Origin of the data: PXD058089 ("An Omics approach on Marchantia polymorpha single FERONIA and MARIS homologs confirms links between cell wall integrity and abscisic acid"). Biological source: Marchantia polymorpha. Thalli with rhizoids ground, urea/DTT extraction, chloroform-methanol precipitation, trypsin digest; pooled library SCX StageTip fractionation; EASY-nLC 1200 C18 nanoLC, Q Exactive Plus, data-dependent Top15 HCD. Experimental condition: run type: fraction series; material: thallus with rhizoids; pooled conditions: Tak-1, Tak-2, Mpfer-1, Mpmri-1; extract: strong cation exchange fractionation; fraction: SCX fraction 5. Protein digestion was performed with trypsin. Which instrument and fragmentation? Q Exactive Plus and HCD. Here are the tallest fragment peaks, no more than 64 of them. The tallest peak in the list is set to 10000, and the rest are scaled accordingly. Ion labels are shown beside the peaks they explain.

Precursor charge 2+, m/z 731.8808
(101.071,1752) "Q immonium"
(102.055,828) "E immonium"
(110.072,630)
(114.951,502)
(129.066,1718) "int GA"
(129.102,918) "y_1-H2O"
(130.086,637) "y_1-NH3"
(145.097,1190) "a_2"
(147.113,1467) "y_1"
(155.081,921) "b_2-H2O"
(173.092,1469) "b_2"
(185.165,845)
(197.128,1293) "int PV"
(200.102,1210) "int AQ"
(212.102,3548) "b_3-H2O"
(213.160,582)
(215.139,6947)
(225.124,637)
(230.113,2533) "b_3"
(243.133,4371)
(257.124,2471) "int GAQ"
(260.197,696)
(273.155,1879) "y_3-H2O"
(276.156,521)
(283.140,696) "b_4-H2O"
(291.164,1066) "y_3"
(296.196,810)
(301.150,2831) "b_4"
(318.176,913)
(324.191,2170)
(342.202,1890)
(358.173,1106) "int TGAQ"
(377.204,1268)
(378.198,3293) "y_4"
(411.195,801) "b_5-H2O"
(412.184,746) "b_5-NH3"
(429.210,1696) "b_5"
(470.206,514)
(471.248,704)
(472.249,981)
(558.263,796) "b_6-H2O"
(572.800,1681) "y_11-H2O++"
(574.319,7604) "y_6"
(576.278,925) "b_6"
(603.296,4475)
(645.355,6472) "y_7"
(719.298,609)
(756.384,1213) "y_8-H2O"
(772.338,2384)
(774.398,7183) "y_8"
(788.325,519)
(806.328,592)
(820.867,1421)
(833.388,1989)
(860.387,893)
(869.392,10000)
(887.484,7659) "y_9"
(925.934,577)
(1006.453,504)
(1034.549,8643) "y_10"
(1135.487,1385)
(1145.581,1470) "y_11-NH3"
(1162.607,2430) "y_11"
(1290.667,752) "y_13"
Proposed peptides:
1. ATGAQFLEAPVSGSK (high, 99%)
Mods: none
Monoisotopic mass: 1461.7464 Da
Precursor error: +0.5 ppm
Share of listed intensity explained: 62%
Protein's organism: Marchantia polymorpha
Order taken from the database: A1-T2, P10-V11, G13-S14
Probably mixed in: EIVLPPHEEESVTEPETEK, 3+, precursor 731.36. Ions: b_2 243.133, y_2 276.156, b_3 342.202, y_3 377.204, y_5 603.296, y_7 833.388